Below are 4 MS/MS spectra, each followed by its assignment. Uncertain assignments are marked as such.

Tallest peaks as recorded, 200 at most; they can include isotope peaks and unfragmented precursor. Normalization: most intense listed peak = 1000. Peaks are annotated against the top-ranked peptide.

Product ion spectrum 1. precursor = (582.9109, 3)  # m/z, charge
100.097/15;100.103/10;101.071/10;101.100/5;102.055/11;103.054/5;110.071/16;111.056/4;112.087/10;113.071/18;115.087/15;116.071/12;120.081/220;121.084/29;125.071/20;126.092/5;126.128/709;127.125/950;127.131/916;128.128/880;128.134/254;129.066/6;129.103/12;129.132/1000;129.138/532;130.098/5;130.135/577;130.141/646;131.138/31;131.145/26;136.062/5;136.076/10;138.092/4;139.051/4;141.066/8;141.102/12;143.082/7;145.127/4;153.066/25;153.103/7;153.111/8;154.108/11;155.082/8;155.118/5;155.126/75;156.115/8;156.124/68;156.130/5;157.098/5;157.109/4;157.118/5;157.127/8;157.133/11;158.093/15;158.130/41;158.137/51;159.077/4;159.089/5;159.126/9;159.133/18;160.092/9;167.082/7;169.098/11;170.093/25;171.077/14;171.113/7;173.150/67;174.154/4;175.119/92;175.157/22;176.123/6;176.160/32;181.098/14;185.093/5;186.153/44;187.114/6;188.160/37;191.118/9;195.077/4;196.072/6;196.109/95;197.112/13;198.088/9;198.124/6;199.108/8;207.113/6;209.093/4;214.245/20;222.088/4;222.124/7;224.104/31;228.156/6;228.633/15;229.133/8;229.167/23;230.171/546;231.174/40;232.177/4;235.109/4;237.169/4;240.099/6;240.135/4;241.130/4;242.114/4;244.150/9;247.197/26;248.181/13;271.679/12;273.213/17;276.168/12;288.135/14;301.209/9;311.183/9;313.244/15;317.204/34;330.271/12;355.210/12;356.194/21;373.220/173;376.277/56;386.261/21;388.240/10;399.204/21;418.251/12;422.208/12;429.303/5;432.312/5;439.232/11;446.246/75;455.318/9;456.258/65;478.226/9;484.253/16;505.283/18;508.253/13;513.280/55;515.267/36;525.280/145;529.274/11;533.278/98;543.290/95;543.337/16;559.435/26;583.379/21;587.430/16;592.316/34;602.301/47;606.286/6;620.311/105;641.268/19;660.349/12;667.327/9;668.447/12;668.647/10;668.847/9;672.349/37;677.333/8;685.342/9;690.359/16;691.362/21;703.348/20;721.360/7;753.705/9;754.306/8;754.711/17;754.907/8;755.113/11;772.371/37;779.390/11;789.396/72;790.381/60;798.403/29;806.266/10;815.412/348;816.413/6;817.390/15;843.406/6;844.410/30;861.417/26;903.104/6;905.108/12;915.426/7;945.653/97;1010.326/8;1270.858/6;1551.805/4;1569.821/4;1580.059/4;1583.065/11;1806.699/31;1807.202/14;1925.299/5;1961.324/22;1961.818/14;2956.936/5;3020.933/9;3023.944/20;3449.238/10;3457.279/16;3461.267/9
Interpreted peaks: [(175.119, "y1 +R"), (276.168, "y2 +T"), (373.220, "y3 +P"), (187.114, "y3++"), (641.268, "y5 +ST(ph)"), (317.204, "b1 +(tmt)-S"), (446.246, "b2 +E"), (533.278, "b3 +S"), (620.311, "b4 +S"), (721.360, "b5 +T"), (157.109, "y1-H2O"), (158.093, "y1-NH3"), (355.210, "y3-H2O"), (356.194, "y3-NH3"), (456.258, "y4-H3PO4"), (228.633, "y4-H3PO4++"), (543.290, "y5-H3PO4"), (690.359, "y6-H3PO4"), (515.267, "b3-H2O"), (602.301, "b4-H2O"), (703.348, "b5-H2O"), (790.381, "b6-H3PO4"), (861.417, "b7-H3PO4"), (418.251, "a2"), (505.283, "a3"), (592.316, "a4"), (102.055, "imm. E"), (112.087, "imm. R-NH3"), (120.081, "imm. F"), (230.171, "intact tag"), (126.128, "reporter ion"), (127.125, "reporter ion"), (127.131, "reporter ion"), (128.128, "reporter ion"), (128.134, "reporter ion"), (129.132, "reporter ion"), (129.138, "reporter ion"), (130.135, "reporter ion"), (130.141, "reporter ion"), (131.138, "reporter ion"), (131.145, "reporter ion"), (121.084, "imm. F M+1"), (176.123, "y1 M+1"), (229.133, "y4-H3PO4++ M+1"), (231.174, "intact tag M+1"), (232.177, "intact tag M+2")]
Leading candidate: (tmt)-SESSTS(ph)AFST(ph)PTR, probability 70%; (tmt)-SESST(ph)SAFST(ph)PTR, probability 25%

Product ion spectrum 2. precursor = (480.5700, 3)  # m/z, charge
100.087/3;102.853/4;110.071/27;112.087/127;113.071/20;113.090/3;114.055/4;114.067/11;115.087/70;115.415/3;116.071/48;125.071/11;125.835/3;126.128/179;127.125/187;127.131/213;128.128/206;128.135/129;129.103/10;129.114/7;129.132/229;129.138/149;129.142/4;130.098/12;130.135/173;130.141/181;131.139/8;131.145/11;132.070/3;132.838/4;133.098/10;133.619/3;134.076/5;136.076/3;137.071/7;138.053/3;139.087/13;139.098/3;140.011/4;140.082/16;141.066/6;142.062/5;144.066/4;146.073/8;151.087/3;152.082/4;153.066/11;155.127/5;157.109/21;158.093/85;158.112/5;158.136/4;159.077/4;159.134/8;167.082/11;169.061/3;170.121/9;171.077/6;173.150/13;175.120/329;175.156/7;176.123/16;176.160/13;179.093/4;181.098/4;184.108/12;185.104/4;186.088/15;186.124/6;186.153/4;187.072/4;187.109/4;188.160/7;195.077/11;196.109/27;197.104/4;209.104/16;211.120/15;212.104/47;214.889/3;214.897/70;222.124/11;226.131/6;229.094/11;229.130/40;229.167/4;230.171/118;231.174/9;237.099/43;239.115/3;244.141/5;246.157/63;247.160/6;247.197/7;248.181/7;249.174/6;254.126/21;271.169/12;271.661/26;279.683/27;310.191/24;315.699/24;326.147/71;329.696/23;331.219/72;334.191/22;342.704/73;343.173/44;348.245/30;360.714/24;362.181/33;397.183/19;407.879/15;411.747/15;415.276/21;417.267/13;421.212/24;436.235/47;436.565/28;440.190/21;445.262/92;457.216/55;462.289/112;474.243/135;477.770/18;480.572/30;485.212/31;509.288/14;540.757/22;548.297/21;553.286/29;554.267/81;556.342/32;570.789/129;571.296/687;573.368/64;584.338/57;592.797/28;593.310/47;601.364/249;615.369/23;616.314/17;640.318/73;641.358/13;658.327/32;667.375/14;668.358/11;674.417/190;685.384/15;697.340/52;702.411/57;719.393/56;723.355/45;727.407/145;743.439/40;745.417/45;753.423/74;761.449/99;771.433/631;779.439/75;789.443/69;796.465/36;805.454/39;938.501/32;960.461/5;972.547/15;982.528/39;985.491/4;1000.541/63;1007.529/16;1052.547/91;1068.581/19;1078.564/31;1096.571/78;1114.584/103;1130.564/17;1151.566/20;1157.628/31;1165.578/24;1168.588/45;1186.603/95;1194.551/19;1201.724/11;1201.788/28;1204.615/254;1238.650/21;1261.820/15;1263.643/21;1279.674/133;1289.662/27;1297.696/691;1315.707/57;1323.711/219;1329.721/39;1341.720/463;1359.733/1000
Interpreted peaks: [(175.120, "y1 +R"), (246.157, "y2 +A"), (474.243, "y4 +NN"), (571.296, "y5 +P"), (331.219, "b1 +(tmt)-T"), (445.262, "b2 +N"), (601.364, "b3 +R"), (702.411, "b4 +T"), (540.757, "b7++ +S(ph)PN"), (1194.551, "b8 +N"), (157.109, "y1-H2O"), (158.093, "y1-NH3"), (229.130, "y2-NH3"), (343.173, "y3-NH3"), (457.216, "y4-NH3"), (554.267, "y5-NH3"), (640.318, "y6-H3PO4"), (584.338, "b3-NH3"), (685.384, "b4-NH3"), (342.704, "b4-H2O++"), (771.433, "b5-H3PO4"), (982.528, "b7-H3PO4"), (1096.571, "b8-H3PO4"), (417.267, "a2"), (573.368, "a3"), (674.417, "a4"), (480.572, "p+++"), (326.147, "internal PNN"), (397.183, "internal PNNA"), (112.087, "imm. R-NH3"), (129.114, "imm. R"), (230.171, "intact tag"), (126.128, "reporter ion"), (127.125, "reporter ion"), (127.131, "reporter ion"), (128.128, "reporter ion"), (128.135, "reporter ion"), (129.132, "reporter ion"), (129.138, "reporter ion"), (129.142, "reporter ion"), (130.135, "reporter ion"), (130.141, "reporter ion"), (131.139, "reporter ion"), (131.145, "reporter ion"), (113.090, "imm. R-NH3 M+1"), (158.112, "y1-H2O M+1"), (176.123, "y1 M+1"), (231.174, "intact tag M+1"), (247.160, "y2 M+1")]
Leading candidate: (tmt)-TNRTS(ph)PNNAR, probability 85%; (tmt)-TNRT(ph)SPNNAR, probability 10%

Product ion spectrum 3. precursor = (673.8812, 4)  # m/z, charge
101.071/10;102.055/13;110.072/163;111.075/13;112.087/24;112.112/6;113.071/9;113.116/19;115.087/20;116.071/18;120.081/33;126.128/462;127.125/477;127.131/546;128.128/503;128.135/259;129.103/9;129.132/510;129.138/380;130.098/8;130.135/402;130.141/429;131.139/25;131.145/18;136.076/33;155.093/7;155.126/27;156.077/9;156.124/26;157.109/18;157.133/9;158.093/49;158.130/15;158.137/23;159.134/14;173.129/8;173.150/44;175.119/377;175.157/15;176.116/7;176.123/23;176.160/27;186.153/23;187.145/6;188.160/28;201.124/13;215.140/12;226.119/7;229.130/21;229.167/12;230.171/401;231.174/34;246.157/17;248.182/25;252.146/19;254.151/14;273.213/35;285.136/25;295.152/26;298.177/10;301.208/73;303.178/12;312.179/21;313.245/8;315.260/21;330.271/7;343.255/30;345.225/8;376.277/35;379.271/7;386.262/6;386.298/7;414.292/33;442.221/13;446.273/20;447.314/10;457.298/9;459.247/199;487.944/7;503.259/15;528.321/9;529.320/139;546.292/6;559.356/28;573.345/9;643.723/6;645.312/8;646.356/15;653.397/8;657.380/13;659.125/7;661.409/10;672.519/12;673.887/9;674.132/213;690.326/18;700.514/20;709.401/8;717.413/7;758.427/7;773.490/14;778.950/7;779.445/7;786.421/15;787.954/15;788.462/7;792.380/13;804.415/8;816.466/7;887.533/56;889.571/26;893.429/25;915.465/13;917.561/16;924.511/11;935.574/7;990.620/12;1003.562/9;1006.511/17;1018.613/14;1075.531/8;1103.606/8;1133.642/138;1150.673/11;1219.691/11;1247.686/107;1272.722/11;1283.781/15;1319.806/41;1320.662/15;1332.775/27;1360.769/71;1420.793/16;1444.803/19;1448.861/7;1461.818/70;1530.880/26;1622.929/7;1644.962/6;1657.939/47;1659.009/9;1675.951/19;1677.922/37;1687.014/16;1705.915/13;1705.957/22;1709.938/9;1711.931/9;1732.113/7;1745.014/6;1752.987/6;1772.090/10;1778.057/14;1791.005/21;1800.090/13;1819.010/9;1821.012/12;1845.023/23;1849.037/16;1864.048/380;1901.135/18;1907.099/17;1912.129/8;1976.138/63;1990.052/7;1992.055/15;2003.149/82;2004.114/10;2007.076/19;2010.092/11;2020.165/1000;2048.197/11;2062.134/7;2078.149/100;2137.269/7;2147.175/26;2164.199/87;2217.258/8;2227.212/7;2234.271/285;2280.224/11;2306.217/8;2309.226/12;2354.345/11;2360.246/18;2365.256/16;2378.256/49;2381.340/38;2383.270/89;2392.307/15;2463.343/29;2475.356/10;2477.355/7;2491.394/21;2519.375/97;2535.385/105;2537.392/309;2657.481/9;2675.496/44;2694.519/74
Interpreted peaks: [(175.119, "y1 +R"), (312.179, "y2 +H"), (459.247, "y3 +F"), (645.312, "y5 +AD"), (792.380, "y6 +F"), (893.429, "y7 +T"), (1006.511, "y8 +I"), (1420.793, "y10 +GK(tmt)"), (1778.057, "y11 +K(tmt)"), (1907.099, "y12 +E"), (2164.199, "y14 +QE"), (2392.307, "y16 +ID"), (301.208, "b1 +(tmt)-A"), (414.292, "b2 +I"), (529.320, "b3 +D"), (657.380, "b4 +Q"), (786.421, "b5 +E"), (915.465, "b6 +E"), (1272.722, "b7 +K(tmt)"), (1687.014, "b9 +GK(tmt)"), (1800.090, "b10 +I"), (1901.135, "b11 +T"), (2048.197, "b12 +F"), (2234.271, "b14 +AD"), (2381.340, "b15 +F"), (157.109, "y1-H2O"), (158.093, "y1-NH3"), (295.152, "y2-NH3"), (442.221, "y3-NH3"), (2147.175, "y14-NH3"), (2217.258, "b14-NH3"), (273.213, "a1"), (386.298, "a2"), (758.427, "a5"), (1659.009, "a9"), (1772.090, "a10"), (673.887, "p++++"), (101.071, "imm. Q"), (102.055, "imm. E"), (110.072, "imm. H"), (112.087, "imm. R-NH3"), (120.081, "imm. F"), (230.171, "intact tag"), (126.128, "reporter ion"), (127.125, "reporter ion"), (127.131, "reporter ion"), (128.128, "reporter ion"), (128.135, "reporter ion"), (129.132, "reporter ion"), (129.138, "reporter ion"), (130.135, "reporter ion"), (130.141, "reporter ion"), (131.139, "reporter ion"), (131.145, "reporter ion"), (111.075, "imm. H M+1"), (176.123, "y1 M+1"), (231.174, "intact tag M+1")]
Leading candidate: (tmt)-AIDQEEK(tmt)GK(tmt)ITFADFHR, probability 99%

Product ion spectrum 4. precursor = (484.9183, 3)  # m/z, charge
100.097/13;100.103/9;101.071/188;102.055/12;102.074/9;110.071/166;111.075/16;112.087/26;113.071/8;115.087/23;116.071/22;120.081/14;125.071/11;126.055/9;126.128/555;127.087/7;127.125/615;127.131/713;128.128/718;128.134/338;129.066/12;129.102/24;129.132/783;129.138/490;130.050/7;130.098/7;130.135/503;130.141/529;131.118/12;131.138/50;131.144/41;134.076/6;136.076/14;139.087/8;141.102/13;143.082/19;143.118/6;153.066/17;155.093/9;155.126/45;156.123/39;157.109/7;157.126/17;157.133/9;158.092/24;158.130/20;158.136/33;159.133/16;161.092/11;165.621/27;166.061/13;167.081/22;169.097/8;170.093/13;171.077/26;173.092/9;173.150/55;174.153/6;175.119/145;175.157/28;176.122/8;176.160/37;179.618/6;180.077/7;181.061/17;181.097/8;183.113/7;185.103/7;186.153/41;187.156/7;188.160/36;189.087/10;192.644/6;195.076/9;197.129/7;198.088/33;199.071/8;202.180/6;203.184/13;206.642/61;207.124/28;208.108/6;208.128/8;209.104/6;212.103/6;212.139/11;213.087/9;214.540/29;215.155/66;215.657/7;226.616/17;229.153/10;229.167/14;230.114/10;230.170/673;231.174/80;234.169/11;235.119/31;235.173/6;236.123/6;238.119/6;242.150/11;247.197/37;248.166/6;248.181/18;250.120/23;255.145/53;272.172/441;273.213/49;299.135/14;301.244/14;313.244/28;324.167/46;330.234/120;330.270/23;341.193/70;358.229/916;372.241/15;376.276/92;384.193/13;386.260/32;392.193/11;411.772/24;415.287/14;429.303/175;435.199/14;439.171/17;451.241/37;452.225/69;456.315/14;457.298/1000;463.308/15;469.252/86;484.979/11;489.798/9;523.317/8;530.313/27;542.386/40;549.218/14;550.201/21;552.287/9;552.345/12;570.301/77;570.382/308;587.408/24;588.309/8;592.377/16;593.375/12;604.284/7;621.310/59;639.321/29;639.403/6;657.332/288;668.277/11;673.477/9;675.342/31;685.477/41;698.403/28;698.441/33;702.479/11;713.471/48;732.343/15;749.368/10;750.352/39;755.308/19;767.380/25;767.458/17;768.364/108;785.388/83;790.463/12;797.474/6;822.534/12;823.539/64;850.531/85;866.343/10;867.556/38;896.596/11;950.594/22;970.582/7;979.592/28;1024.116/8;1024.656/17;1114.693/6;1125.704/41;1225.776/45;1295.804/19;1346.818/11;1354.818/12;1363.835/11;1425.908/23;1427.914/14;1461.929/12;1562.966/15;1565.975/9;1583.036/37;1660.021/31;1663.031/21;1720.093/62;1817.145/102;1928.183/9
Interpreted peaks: [(175.119, "y1 +R"), (272.172, "y2 +P"), (439.171, "y3 +S(ph)"), (668.277, "y5 +TQ"), (755.308, "y6 +S"), (358.229, "b1 +(tmt)-Q"), (457.298, "b2 +V"), (570.382, "b3 +L"), (698.441, "b4 +Q"), (157.109, "y1-H2O"), (158.092, "y1-NH3"), (255.145, "y2-NH3"), (341.193, "y3-H3PO4"), (469.252, "y4-H3PO4"), (549.218, "y4-H2O"), (550.201, "y4-NH3"), (570.301, "y5-H3PO4"), (657.332, "y6-H3PO4"), (785.388, "y7-H3PO4"), (866.343, "y7-NH3"), (767.458, "b5-H2O"), (330.234, "a1"), (429.303, "a2"), (542.386, "a3"), (161.092, "internal ST-CO"), (171.077, "internal ST-H2O"), (189.087, "internal ST"), (212.103, "internal TQ-H2O"), (230.114, "internal TQ"), (242.150, "internal LQ"), (101.071, "imm. Q"), (112.087, "imm. R-NH3"), (230.170, "intact tag"), (126.128, "reporter ion"), (127.125, "reporter ion"), (127.131, "reporter ion"), (128.128, "reporter ion"), (128.134, "reporter ion"), (129.132, "reporter ion"), (129.138, "reporter ion"), (130.135, "reporter ion"), (130.141, "reporter ion"), (131.138, "reporter ion"), (131.144, "reporter ion"), (102.074, "imm. Q M+1"), (176.122, "y1 M+1"), (231.174, "intact tag M+1")]
Leading candidate: (tmt)-QVLQSTQS(ph)PR, probability 99%

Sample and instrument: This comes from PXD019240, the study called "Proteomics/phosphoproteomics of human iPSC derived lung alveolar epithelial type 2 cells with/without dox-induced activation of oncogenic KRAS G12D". This sample is of Homo sapiens origin. The peptides come from proteins digested with trypsin. Measured on Q Exactive HF-X. Fragments with a clear isotope pattern were recalculated as singly charged ions.